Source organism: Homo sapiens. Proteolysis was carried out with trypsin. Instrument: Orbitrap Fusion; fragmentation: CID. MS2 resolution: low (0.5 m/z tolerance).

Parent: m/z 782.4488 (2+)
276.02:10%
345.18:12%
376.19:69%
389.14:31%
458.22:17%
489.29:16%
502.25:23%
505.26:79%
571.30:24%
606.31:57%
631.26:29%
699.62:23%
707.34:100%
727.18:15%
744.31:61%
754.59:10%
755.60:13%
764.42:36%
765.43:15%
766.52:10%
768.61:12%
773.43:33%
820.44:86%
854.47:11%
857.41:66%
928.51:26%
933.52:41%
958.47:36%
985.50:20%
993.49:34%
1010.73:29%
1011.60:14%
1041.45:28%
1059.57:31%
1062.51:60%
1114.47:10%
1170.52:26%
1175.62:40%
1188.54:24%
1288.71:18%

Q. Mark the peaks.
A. 376.19 is y(1); 505.26 is y(2); 606.31 is y(3); 707.34 is y(4); 820.44 is y(5); 933.52 is y(6); 1062.51 is y(7); 1175.62 is y(8); 1288.71 is y(9); 276.02 is b(2); 389.14 is b(3); 502.25 is b(4); 631.26 is b(5); 744.31 is b(6); 857.41 is b(7); 958.47 is b(8); 1059.57 is b(9); 1188.54 is b(10); 458.22 is y(6)-H2O^2+; 1041.45 is b(9)-H2O; 1170.52 is b(10)-H2O; 773.43 is prec-H2O^2+

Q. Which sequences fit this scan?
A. M[Oxidation]QLLEIITTEK[TMT6plex] 99%

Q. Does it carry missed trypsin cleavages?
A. No missed cleavages.

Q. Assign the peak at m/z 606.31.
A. m/z 606.31 represents y(3), namely the last 3 residues (TEK), charge 1+.

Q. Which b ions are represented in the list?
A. b2, b3, b4, b5, b6, b7, b8, b9 and b10.